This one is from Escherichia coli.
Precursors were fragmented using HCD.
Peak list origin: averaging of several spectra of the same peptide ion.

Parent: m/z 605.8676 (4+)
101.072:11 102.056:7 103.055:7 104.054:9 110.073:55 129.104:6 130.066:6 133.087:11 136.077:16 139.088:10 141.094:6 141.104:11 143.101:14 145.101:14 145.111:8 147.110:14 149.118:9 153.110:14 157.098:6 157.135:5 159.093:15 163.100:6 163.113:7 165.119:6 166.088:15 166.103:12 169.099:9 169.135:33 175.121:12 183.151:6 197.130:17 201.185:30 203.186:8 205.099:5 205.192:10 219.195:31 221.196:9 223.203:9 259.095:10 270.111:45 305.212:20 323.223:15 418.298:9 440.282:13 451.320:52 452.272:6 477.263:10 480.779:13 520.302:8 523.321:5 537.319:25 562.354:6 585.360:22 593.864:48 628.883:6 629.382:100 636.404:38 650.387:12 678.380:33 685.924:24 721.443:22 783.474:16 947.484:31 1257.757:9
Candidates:
1. [iTRAQ8plex]-QLREELLAIAPVFGQK[iTRAQ8plex] (0.99)
Modifications: an iTRAQ 8-plex tag on the N-terminus and an iTRAQ 8-plex tag on K16
Molecular formula: C97[13C]14H186N28[15N]2O29
Calculated monoisotopic mass: 2419.4412 Da
Share of listed intensity explained: 36%
Cleavages seen: 9 of 15
From protein: Stringent starvation protein A (sspA, P0ACA3)
Protein positions: 131-146
Species: Escherichia coli
Marked peaks: 451.320 is y1 | 636.404 is y3 | 783.474 is y4 | 480.779 is b5^2+ | 537.319 is b6^2+ | 593.864 is b7^2+ | 1257.757 is b8 | 629.382 is b8^2+ | 685.924 is b9^2+ | 721.443 is b10^2+ | 562.354 is y2-NH3 | 101.072 is Imm-Q | 102.056 is Imm-E | 305.212 is intact tag